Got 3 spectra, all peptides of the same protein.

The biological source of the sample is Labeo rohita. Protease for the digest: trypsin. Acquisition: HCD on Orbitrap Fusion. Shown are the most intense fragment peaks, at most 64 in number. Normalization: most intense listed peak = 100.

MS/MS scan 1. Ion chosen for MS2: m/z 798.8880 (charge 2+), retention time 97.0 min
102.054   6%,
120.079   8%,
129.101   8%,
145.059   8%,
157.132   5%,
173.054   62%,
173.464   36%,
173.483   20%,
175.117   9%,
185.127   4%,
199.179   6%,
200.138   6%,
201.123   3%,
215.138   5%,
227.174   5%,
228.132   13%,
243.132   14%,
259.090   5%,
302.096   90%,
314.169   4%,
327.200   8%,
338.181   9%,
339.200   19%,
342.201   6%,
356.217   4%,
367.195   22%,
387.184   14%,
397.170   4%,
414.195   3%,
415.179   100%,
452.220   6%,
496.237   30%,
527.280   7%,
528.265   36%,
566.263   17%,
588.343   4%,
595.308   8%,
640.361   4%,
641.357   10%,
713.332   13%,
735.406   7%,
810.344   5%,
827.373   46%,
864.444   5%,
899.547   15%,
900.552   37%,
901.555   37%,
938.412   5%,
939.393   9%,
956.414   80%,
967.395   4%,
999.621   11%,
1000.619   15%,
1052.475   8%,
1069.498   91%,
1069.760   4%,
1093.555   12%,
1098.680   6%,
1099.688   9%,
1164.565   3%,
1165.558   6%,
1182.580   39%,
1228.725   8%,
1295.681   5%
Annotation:
175.12,y1 +R
338.18,y2 +Y
452.22,y3 +N
566.26,y4 +N
713.33,y5 +F
827.37,y6 +N
414.20,y6 2+
956.41,y7 +E
1069.50,y8 +L
1182.58,y9 +L
173.05,b1 +(+43.01)-E
302.10,b2 +E
415.18,b3 +L
528.27,b4 +L
810.34,y6-NH3
938.41,y7-H2O
939.39,y7-NH3
1052.48,y8-NH3
1164.57,y9-H2O
1165.56,y9-NH3
397.17,b3-H2O
145.06,a1
387.18,a3
199.18,internal LL-CO
215.14,internal EL-CO
227.17,internal LL
243.13,internal EL
356.22,internal ELL
102.05,immonium E
120.08,immonium F
Suggested sequence: (+43.01)-EELLLENFNNYR
Confidence: 0.90

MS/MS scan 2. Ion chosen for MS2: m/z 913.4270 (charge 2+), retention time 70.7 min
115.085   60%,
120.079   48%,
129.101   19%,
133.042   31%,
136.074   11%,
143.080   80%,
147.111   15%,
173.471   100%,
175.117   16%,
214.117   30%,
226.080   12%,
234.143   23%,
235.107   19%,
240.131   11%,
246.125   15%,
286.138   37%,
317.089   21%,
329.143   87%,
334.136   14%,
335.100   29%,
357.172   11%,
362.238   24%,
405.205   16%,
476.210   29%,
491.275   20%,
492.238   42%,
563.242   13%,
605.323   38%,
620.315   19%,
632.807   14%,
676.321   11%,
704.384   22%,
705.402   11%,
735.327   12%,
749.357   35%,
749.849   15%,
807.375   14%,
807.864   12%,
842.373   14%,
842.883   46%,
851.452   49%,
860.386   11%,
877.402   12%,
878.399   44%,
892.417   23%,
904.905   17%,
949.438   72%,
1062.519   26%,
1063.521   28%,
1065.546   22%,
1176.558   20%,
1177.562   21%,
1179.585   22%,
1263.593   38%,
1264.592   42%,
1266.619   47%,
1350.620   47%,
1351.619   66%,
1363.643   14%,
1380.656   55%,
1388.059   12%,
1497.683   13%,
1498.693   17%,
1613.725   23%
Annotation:
147.11,y1 +K
234.14,y2 +S
362.24,y3 +K
491.28,y4 +E
620.32,y5 +E
749.36,y6 +E
878.40,y7 +E
949.44,y8 +A
1062.52,y9 +L
1176.56,y10 +N
1263.59,y11 +S
1350.62,y12 +S
1497.68,y13 +F
842.37,y15 2+ +AD
143.08,b1 +(+43.01)-V
214.12,b2 +A
329.14,b3 +D
476.21,b4 +F
563.24,b5 +S
877.40,b8 +SNL
129.10,y1-H2O
115.09,a1
904.91,parent-NH3 2+
235.11,internal FS
334.14,internal ADF
120.08,immonium F
1063.52,y9 13C
1177.56,y10 13C
1264.59,y11 13C
1351.62,y12 13C
1498.69,y13 13C
Suggested sequence: (+43.01)-VADFSSNLAEEEEKSK
Confidence: 0.90

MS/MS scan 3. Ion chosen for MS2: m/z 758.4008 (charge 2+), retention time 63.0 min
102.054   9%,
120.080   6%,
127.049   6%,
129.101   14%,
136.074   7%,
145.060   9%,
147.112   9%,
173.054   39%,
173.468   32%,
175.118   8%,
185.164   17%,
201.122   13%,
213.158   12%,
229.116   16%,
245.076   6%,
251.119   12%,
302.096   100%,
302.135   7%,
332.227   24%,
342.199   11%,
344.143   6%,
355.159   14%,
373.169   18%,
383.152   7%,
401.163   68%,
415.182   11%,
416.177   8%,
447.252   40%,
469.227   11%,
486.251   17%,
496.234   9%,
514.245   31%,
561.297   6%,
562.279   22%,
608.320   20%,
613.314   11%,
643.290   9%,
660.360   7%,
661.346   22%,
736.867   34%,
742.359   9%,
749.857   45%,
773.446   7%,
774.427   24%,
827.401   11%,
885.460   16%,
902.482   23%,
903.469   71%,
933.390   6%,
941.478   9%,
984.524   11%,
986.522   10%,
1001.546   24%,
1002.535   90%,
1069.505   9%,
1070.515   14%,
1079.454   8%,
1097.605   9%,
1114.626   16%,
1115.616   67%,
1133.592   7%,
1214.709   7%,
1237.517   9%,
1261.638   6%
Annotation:
147.11,y1 +K
332.23,y3 +GK
447.25,y4 +N(+0.98)
562.28,y5 +D
661.35,y6 +V
774.43,y7 +L
903.47,y8 +E
1002.54,y9 +V
1115.62,y10 +L
173.05,b2 +GD
302.10,b3 +E
401.16,b4 +V
514.25,b5 +L
613.31,b6 +V
742.36,b7 +E
129.10,y1-H2O
885.46,y8-H2O
984.52,y9-H2O
1097.61,y10-H2O
383.15,b4-H2O
496.23,b5-H2O
145.06,a2
373.17,a4
486.25,a5
185.16,internal VL-CO
201.12,internal EV-CO
213.16,internal VL
229.12,internal EV
245.08,internal DE
342.20,internal EVL
344.14,internal DEV
416.18,internal DN(+0.98)GK
102.05,immonium E
Suggested sequence: GDEVLVELVDN(+0.98)GKK
Confidence: 0.99

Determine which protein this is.
Myosin-11-like isoform X1 (ROHU_015601, A0A498NNZ3).